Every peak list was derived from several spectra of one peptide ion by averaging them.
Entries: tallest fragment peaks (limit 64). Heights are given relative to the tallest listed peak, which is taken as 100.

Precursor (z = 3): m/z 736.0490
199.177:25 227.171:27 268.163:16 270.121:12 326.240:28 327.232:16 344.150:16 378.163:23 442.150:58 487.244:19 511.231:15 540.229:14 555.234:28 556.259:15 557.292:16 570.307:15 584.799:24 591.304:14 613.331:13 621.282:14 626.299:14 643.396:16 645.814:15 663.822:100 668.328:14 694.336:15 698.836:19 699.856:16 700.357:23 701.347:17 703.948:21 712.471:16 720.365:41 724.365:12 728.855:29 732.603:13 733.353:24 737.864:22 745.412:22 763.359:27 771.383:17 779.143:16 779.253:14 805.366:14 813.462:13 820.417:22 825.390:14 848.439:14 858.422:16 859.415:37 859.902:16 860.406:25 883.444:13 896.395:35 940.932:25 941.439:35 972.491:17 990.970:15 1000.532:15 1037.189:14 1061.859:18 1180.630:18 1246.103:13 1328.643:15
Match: LLVYDYLPNGSLSAMLHGSR
Match confidence: strong
Other possibilities: none found
Mods: none
Formula: C99H156N26O29S
Monoisotopic mass: 2205.1252 Da
Explained intensity: 40%
Assignments: a2 199.177, b2 227.171, b3 326.240, internal VYD 378.163, internal YDY 442.150, internal YDYL 555.234, internal PNGSLS 556.259, y13++ 663.822, y6 700.357, y14++ 720.365, y7 771.383, y8 858.422, y16++ 859.415, y16++ isotope 859.902, y16++ 2nd isotope 860.406, y17++ 940.932, y17++ isotope 941.439

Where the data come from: The sample analysed here came from Zea mays. Precursors were fragmented using CID.